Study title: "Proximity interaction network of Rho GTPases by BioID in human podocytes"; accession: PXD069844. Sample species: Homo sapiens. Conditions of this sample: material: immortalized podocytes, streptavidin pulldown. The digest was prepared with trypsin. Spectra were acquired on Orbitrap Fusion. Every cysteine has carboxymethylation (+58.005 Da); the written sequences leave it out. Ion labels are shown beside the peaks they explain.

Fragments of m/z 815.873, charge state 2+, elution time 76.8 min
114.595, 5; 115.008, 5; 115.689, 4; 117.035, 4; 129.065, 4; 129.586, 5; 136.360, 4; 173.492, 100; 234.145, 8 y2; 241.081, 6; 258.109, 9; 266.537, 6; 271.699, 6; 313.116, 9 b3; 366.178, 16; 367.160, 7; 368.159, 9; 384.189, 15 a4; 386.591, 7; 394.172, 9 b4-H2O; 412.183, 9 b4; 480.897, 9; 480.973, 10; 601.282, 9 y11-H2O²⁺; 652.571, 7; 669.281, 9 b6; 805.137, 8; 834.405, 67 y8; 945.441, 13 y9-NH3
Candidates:
- [Gln->pyro-Glu]-QNSVQEQPGTACLSK	highly likely
Formula: C66H107N19O27S; Share of listed intensity explained: 39%; Bond coverage: 5 of 14; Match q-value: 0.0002; Protein: Anillin (ANLN, Q9NQW6); Protein positions: 223-237; Organism: Homo sapiens; Precursor neutral mass: 1629.731 Da